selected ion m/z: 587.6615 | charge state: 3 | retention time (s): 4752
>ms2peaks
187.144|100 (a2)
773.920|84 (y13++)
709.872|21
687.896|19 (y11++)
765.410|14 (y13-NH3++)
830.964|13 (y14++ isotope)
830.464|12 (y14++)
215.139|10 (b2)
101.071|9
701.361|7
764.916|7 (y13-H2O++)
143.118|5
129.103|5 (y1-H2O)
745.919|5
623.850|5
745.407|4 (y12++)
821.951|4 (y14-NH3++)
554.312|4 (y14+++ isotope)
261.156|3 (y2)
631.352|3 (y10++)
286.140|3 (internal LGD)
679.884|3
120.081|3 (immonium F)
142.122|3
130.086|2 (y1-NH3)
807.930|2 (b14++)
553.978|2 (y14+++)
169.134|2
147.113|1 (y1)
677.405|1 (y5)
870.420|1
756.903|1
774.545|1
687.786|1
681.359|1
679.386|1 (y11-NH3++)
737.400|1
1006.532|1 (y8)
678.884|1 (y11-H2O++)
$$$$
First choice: TLGDLVREAERIFNK 99%
Modified residues: none
Chemical formula: C77H129N23O24
Calculated monoisotopic mass: 1759.9581 Da
Error: +2.6 ppm
Explained intensity: 82%
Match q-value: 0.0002
Neutral mass: 1759.963 Da
Residues whose order the peaks leave open: V6-R7, E8-E10, R11-F13

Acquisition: Species in the dataset: Homo sapiens and Mus musculus. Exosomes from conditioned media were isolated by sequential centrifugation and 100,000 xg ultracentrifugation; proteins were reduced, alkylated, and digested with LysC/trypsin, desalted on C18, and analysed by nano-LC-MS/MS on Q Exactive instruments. Conditions of this sample: strain: AsPC-1 (pancreatic cancer cell line); material: exosomes from cell culture supernatant; extract: sequential ultracentrifugation, tryptic digest. Protein cleavage by trypsin. Ion dissociation was performed by HCD.